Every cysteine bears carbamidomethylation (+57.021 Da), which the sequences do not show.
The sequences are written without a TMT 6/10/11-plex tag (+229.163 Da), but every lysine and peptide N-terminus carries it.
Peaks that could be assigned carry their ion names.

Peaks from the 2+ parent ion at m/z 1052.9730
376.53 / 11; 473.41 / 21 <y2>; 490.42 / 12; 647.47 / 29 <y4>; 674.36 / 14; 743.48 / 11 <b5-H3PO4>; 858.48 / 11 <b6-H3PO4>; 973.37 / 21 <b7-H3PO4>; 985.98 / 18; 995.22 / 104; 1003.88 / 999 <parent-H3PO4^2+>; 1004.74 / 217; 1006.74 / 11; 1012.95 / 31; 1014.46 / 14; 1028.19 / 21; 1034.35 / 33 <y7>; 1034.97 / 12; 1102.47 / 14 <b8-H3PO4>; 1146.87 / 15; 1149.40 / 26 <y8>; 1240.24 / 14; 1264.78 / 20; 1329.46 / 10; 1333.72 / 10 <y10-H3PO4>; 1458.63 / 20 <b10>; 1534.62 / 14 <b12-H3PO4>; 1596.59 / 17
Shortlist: {"EMLAS(+79.97)DDEEESSPK": "99%"}
PTMs: phosphorylation on S5
Calculated mass: 2103.9325 Da
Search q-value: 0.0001
Source protein: Nexilin (Nexn, Q7TPW1)
Residues: 12-25
Measured neutral mass: 2103.931 Da
Stretches of unproven order: E1-D6, P13-K14

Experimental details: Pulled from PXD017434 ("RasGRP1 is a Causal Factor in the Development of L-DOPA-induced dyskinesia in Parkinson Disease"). In terms of species, the sample is from Mus musculus. Striatum lysed in RIPA, acetone precipitated, reduced/alkylated, trypsin digested, TMT labelled and pooled; phosphopeptides enriched with Fe-NTA; nanoLC on PepMap C18 (240 min gradient), Orbitrap Fusion SPS-MS3. Peptides were generated by digestion with trypsin. Precursors were fragmented using CID; instrument: Orbitrap Fusion. Fragment tolerance: 0.5 m/z.